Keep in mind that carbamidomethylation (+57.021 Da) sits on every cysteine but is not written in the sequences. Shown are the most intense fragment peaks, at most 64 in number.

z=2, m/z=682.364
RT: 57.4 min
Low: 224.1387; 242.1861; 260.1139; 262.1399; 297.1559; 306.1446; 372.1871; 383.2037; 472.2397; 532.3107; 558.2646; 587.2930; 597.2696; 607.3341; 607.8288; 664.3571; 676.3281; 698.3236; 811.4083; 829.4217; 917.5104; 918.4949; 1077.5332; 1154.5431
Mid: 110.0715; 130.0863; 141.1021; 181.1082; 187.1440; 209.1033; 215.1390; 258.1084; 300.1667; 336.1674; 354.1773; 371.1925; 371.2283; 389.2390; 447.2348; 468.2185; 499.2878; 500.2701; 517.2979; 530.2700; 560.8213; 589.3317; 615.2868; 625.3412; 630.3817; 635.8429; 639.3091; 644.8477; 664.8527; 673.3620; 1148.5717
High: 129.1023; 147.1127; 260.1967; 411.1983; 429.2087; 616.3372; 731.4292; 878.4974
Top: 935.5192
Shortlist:
1. EGK[GG]GFTLQELK, secure, 99%
Calculated monoisotopic mass: 1362.7143 Da | Bond coverage: 9 of 10 | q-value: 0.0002 | Protein match: 60S ribosomal protein L13 (A0A0F7SPD5) | Measured neutral mass: 1362.713 Da
Ion assignments:
- y_1, 147.11
- y_2, 260.20
- y_3, 389.24
- y_4, 517.30
- y_5, 630.38
- y_6, 731.43
- y_7, 878.50
- y_8, 935.52
- y_9^2, 589.33
- b_3, 429.21
- y_1-H2O, 129.10
- y_1-NH3, 130.09
- y_2-H2O, 242.19
- y_3-H2O, 371.23
- y_4-H2O, 499.29
- y_4-NH3, 500.27
- y_8-H2O, 917.51
- y_8-NH3, 918.49
- b_3-H2O, 411.20
- b_4-H2O, 468.22
- b_5-H2O, 615.29
- b_7-H2O, 829.42
- precursor-H2O^2, 673.36
- int TL-CO, 187.14
- int TL, 215.14
- int QE, 258.11
- int GK[GG], 300.17
- int GFT, 306.14
- int LQE, 371.19
- int K[GG]GF, 447.23
- int TLQE, 472.24

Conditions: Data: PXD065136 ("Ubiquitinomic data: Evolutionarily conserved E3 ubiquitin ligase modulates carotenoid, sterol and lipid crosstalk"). The sample under study is from Phaffia rhodozyma. Experimental condition: strain: CBS 6938; genotype: wild type; material: cells; time: 12 h culture; extract: K-ε-GG ubiquitin remnant peptide enrichment. Proteins were digested with trypsin. The measurements used Q Exactive HF-X as the mass spectrometer and HCD for fragmentation.